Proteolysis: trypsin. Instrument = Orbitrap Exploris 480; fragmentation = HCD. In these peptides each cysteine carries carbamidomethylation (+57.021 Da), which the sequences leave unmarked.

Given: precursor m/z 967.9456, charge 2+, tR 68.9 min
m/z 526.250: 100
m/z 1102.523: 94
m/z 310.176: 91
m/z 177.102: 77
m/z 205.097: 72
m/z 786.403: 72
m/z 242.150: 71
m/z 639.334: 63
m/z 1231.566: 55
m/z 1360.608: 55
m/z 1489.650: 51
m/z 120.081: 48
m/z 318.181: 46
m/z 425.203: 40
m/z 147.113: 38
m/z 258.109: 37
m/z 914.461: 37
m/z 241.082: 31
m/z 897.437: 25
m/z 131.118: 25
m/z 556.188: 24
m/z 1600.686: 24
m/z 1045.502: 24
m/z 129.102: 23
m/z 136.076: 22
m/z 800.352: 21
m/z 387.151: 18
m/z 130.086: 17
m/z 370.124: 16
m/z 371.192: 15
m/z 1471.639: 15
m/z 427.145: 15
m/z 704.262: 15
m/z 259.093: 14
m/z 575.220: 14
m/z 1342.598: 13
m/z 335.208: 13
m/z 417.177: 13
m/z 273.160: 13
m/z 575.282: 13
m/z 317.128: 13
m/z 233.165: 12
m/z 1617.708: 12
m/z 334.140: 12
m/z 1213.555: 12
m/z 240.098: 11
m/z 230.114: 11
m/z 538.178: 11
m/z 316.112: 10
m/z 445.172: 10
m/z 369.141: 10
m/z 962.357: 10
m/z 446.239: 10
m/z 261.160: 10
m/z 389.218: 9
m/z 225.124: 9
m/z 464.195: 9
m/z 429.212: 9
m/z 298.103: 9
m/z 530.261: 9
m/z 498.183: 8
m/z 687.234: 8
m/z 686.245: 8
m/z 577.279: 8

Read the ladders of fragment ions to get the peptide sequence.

From precursor m/z 967.9456 and charge 2+, the neutral mass comes to 1933.877 Da.

The y series goes from the C-terminus, and its starting value is water plus a proton (19.018):
y1 147.113: +128.095 = K
y2 310.176: +163.063 = Y
y3 425.203: +115.027 = D
y4 526.250: +101.047 = T
y5 639.334: +113.084 = L/I
y6 786.403: +147.069 = F
y7 914.461: +128.058 = Q
y8 1045.502: +131.041 = M
y9 1102.523: +57.021 = G
y10 1231.566: +129.043 = E
y11 1360.608: +129.042 = E
y12 1489.650: +129.042 = E
y13 1617.708: +128.058 = Q
Taking the last y ion from MH+ leaves 317.18 = a gap of unknown composition

From a start of one proton (1.007), the b ions read from the N-terminal end:
b2 205.097: +204.090 = perhaps F + G (order unknown)
b3 318.181: +113.084 = L/I
b4 446.239: +128.058 = Q
b5 575.282: +129.043 = E

Putting the steps together: [204.090]LQEEEGMQFLTDYK. This is not a full sequence. Read L as L or I.

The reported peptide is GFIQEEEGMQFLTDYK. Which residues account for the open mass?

Gap 204.090 -> GF (204.090)
Peptide mass: 1933.877 Da (calculated).

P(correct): 99%
Matched peaks: y1+ 147.113, y2+ 310.176, y3+ 425.203, y4+ 526.250, y5+ 639.334, y6+ 786.403, y7+ 914.461, y8+ 1045.502, y9+ 1102.523, y10+ 1231.566, y11+ 1360.608, y12+ 1489.650, y13+ 1617.708, b2+ 205.097, b3+ 318.181, b4+ 446.239, b5+ 575.282, y1-H2O+ 129.102, y1-NH3+ 130.086, y7-NH3+ 897.437, y10-H2O+ 1213.555, y11-H2O+ 1342.598, y12-H2O+ 1471.639, y13-NH3+ 1600.686, y13-H2O++ 800.352, b4-NH3+ 429.212, a2+ 177.102, internal QE-CO 230.114, internal FI-CO 233.165, internal QE-H2O 240.098, internal EE-H2O 241.082, internal IQ 242.150, internal QE 258.109, internal EE 259.093, internal FI 261.160, internal EEG-H2O 298.103, internal EEG 316.112, internal GMQ 317.128, internal QEE-H2O 369.141, internal IQE 371.192, internal QEE 387.151, internal FIQ 389.218, internal GMQF 464.195, immonium F 120.081, immonium Y 136.076